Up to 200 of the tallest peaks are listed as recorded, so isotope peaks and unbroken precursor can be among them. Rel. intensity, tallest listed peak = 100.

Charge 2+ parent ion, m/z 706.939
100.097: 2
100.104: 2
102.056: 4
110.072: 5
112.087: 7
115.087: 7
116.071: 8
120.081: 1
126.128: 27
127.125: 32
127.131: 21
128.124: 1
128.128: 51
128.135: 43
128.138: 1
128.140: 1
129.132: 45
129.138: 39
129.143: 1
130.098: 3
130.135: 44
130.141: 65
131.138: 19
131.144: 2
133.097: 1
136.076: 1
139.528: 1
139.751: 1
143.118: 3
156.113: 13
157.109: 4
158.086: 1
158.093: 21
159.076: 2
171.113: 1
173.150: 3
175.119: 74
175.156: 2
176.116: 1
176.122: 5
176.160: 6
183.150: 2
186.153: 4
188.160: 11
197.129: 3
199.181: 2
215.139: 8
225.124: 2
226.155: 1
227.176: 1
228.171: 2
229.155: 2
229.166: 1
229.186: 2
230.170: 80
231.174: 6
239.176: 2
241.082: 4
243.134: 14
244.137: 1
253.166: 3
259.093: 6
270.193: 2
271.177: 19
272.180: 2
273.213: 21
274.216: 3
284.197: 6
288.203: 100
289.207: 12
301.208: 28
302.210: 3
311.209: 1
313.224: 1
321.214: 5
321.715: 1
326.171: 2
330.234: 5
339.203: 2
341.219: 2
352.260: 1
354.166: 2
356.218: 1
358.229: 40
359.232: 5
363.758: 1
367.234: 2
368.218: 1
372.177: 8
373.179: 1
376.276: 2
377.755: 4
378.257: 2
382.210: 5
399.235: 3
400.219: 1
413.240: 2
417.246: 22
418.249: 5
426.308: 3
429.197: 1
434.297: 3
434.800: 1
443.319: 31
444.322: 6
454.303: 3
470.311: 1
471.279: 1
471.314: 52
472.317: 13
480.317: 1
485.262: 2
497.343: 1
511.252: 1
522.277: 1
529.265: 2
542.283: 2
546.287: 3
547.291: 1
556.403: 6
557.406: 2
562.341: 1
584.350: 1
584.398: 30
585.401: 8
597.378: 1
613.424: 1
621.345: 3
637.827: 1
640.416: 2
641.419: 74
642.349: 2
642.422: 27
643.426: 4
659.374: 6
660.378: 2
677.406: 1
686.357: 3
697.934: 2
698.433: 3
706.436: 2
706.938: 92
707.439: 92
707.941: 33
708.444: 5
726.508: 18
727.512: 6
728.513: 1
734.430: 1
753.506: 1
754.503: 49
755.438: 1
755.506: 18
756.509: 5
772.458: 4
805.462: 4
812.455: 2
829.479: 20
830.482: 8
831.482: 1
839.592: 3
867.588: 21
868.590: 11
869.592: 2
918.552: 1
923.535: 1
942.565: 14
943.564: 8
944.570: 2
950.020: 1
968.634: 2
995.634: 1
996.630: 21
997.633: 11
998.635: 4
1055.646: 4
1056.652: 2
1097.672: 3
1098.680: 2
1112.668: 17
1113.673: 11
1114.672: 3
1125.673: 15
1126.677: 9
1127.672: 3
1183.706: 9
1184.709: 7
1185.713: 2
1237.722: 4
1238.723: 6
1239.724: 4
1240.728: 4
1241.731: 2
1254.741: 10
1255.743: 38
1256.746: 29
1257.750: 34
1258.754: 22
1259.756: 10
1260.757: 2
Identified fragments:
175.12	y1 +R
288.20	y2 +L
417.25	y3 +E
546.29	y4 +E
659.37	y5 +L
772.46	y6 +I
829.48	y7 +G
942.57	y8 +L
1055.65	y9 +L
1112.67	y10 +G
301.21	b1 +(+229.16)-A
358.23	b2 +G
471.31	b3 +L
584.40	b4 +L
641.42	b5 +G
754.50	b6 +I
867.59	b7 +L
996.63	b8 +E
1125.67	b9 +E
157.11	y1-H2O
158.09	y1-NH3
270.19	y2-H2O
271.18	y2-NH3
399.24	y3-H2O
400.22	y3-NH3
529.27	y4-NH3
642.35	y5-NH3
755.44	y6-NH3
812.46	y7-NH3
273.21	a1
330.23	a2
443.32	a3
556.40	a4
613.42	a5
726.51	a6
839.59	a7
968.63	a8
1097.67	a9
697.93	precursor-H2O^2
706.94	precursor^2
143.12	GL-CO internal
171.11	GL internal
199.18	LL-CO internal
215.14	LE-CO internal
225.12	LE-H2O internal
227.18	LL internal
241.08	EE-H2O internal
243.13	LE internal
259.09	EE internal
284.20	GLL internal
341.22	GLLG internal
354.17	LEE-H2O internal
356.22	ILE internal
372.18	LEE internal
413.24	GILE internal
485.26	ILEE internal
102.06	immonium E
112.09	immonium R-NH3
230.17	cleaved tag
126.13	reporter ion
127.13	reporter ion
127.13	reporter ion
128.12	reporter ion
128.13	reporter ion
128.14	reporter ion
128.14	reporter ion
128.14	reporter ion
129.13	reporter ion
129.14	reporter ion
129.14	reporter ion
130.14	reporter ion
130.14	reporter ion
131.14	reporter ion
131.14	reporter ion
176.12	y1 M+1
231.17	cleaved tag M+1
244.14	LE internal M+1
272.18	y2-NH3 M+1
274.22	a1 M+1
289.21	y2 M+1
302.21	b1 M+1
359.23	b2 M+1
373.18	LEE internal M+1
418.25	y3 M+1
444.32	a3 M+1
472.32	b3 M+1
547.29	y4 M+1
557.41	a4 M+1
585.40	b4 M+1
642.42	b5 M+1
643.43	b5 M+2
660.38	y5 M+1
698.43	precursor-H2O^2 M+1
707.44	precursor^2 M+1
707.94	precursor^2 M+2
708.44	precursor^2 M+3
727.51	a6 M+1
728.51	a6 M+2
755.51	b6 M+1
756.51	b6 M+2
830.48	y7 M+1
831.48	y7 M+2
868.59	b7 M+1
869.59	b7 M+2
943.56	y8 M+1
944.57	y8 M+2
997.63	b8 M+1
998.64	b8 M+2
1056.65	y9 M+1
1098.68	a9 M+1
1113.67	y10 M+1
1114.67	y10 M+2
1126.68	b9 M+1
1127.67	b9 M+2
Candidates:
  (+229.16)-AGLLGILEELR (almost certain)
Modified residues: a TMT 6/10/11-plex tag on the N-terminus; Share of listed intensity explained: 83%; Taxon: Mus musculus

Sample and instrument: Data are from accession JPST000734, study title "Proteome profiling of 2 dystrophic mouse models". Material from Mus musculus was analysed. Recorded for this sample: strain: C57BL/6 background; material: tibialis anterior muscle; health: mixed: healthy and Duchenne muscular dystrophy models; time: 16 weeks of age; multiplexed genotypes: wild type, mdx, mdx52 (3 mice each); fraction: IEF fraction 50. Digestion was done with trypsin. The fragmentation method was HCD, and the measurements were made on Q Exactive.